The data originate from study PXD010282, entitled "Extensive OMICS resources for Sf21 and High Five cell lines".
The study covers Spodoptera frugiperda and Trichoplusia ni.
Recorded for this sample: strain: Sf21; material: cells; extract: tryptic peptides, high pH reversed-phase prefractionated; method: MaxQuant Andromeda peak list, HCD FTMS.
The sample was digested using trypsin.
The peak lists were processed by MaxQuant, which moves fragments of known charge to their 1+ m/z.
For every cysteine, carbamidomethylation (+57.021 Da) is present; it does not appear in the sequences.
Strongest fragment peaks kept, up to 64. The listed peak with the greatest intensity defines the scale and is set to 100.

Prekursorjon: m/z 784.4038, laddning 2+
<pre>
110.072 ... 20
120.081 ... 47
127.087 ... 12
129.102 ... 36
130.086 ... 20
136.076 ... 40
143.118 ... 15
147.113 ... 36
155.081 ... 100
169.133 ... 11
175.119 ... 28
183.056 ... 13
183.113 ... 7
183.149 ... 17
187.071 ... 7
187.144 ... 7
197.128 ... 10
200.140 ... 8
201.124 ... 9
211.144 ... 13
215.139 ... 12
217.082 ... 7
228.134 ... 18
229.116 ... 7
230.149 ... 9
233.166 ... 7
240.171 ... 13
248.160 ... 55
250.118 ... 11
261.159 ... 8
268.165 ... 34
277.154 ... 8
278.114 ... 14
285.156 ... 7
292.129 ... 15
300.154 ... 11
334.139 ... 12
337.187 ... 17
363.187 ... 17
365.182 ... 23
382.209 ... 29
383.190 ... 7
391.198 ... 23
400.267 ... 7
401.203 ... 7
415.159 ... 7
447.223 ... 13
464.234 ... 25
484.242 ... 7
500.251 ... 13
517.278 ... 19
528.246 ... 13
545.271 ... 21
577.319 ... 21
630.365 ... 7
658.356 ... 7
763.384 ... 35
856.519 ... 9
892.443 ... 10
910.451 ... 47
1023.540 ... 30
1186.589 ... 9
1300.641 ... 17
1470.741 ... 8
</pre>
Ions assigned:
- 155.081: b2
- 248.160: y2
- 910.451: y8
- 120.081: imm(F)
- 136.076: imm(Y)
- 129.102: y1-H2O
- 147.113: y1
- 763.384: y7
- 268.165: b3
- 1023.540: y9
- 382.209: b4
- 464.234: y4
- 391.198: int. INY
- 365.182: b4-NH3
- 545.271: b5
- 577.319: y5
- 130.086: y1-NH3
- 517.278: a5
- 228.134: int. IN
- 363.187: y3
- 1300.641: y11
- 278.114: int. NY
- 528.246: b5-NH3
- 240.171: a3
- 447.223: int. LFGE
- 334.139: int. FGE
- 127.087: a2
- 215.139: int. LT
- 300.154: int. GEL
- 250.118: int. NY-CO
- 197.128: int. LT-H2O
- 892.443: y8-H2O
- 1186.589: y10
- 230.149: y2-H2O
- 1470.741: y13
- 261.159: int. LF
- 200.140: int. IN-CO
- 277.154: int. YL
- 285.156: int. GIN
- 187.071: int. GE
- 187.144: int. LT-CO
- 630.365: a6
- 217.082: int. TD
- 233.166: int. LF-CO
- 401.203: int. GELT
- 658.356: b6
Peptide candidates:
1. PGINYLFGELTDTK, 99%
Modifications: none | Molecular formula: C72H110N16O23 | Precursor mass error: +0.0 ppm | Matched intensity: 81% | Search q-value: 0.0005 | Observed mass: 1566.793 Da